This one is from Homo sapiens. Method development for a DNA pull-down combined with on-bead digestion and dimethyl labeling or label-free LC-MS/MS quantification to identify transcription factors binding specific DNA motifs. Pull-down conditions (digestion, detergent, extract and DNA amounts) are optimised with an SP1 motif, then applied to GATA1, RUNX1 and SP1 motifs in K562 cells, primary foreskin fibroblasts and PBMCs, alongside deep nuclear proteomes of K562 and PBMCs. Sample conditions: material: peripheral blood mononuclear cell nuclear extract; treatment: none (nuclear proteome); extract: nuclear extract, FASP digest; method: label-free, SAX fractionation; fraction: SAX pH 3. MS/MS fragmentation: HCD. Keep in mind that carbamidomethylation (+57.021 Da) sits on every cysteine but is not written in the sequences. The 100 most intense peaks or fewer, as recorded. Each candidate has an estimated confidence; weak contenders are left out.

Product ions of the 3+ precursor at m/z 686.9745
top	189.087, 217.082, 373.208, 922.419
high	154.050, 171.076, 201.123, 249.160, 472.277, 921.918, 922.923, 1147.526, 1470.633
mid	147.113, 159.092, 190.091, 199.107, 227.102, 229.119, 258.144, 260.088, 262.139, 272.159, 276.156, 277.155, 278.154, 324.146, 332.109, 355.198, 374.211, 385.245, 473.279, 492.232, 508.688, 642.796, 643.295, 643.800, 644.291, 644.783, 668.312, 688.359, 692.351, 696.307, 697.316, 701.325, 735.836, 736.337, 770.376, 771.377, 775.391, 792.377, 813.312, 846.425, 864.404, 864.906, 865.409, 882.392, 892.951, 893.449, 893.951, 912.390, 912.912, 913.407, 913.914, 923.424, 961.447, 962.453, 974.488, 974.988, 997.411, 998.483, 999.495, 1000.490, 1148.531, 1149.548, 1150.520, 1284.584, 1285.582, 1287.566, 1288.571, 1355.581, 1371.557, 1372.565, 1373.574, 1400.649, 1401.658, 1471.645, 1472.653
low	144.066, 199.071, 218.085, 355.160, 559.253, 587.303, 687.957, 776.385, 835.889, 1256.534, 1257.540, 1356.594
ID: SEDGSLWHWDASTDVPEK (0.99)
Molecular formula: C90H127N23O33 | Theoretical neutral mass: 2057.8967 Da | Matched intensity: 65% | Measured neutral mass: 2057.902 Da | Order not shown by the fragments: S1-E2, A11-S12
Peak annotations: y1 +K 147.113 | y2 +E 276.156 | y3 +P 373.208 | y4 +V 472.277 | y5 +D 587.303 | y8 +AST 846.425 | y9 +D 961.447 | y10 +W 1147.526 | y11 +H 1284.584 | y11++ 642.796 | y12++ +W 735.836 | y13++ +L 792.377 | y14++ +S 835.889 | y15++ +G 864.404 | y16++ +D 921.918 | b2 +SE 217.082 | b3 +D 332.109 | b8 912.390 | b12 1371.557 | y2-H2O 258.144 | y3-H2O 355.198 | y16-H2O++ 912.912 | y16-NH3++ 913.407 | b2-H2O 199.071 | a2 189.087 | internal PE-CO 199.107 | internal SL 201.123 | internal PE 227.102 | internal DGS 260.088 | internal WH 324.146 | W immonium 159.092 | a2 M+1 190.091 | b2 M+1 218.085 | y3 M+1 374.211 | y4 M+1 473.279 | y11++ M+1 643.295 | y11++ M+2 643.800 | y12++ M+1 736.337 | y15++ M+1 864.906 | y15++ M+2 865.409 | y16-NH3++ M+1 913.914 | y16++ M+1 922.419 | y16++ M+2 922.923 | y16++ M+3 923.424 | y9 M+1 962.453 | y10 M+1 1148.531 | y11 M+1 1285.582 | b12 M+1 1372.565 | b12 M+2 1373.574